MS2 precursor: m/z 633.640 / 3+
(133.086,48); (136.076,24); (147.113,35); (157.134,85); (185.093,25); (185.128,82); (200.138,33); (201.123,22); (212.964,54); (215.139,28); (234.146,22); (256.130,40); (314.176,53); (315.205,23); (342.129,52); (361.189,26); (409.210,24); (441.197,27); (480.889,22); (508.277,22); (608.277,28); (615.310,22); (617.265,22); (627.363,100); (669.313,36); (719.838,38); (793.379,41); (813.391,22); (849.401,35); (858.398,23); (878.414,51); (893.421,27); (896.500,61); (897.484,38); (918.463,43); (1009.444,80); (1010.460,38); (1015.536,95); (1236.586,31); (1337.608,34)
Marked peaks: [(147.113, "y1"), (234.146, "y2"), (878.414, "y7"), (1009.444, "y8"), (1236.586, "y10"), (1337.608, "y11"), (669.313, "y11++"), (719.838, "y12++"), (793.379, "y13++"), (893.421, "y15++"), (185.128, "b2"), (314.176, "b3"), (157.134, "a2")]
Peptide call: IAEFTTNLMEEEEKSK
How sure: high
PTMs: none | Formula: C81H131N19O31S | Calculated monoisotopic mass: 1897.8979 Da | Cleavages seen: 10 of 15 | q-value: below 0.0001 | Protein: Myosin-9 (MYH9, F1MQ37) | Organism: Bos taurus | Order taken from the database: N7-L8, E10-K14

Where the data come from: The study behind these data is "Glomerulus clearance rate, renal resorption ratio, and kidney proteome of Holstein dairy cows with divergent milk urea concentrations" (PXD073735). Sample from Bos taurus. Sample details: strain: German Holstein; material: kidney cortex and medulla; medium: total mixed ration, 15% crude protein. The protease used was trypsin. Spectrometer: Q Exactive HF.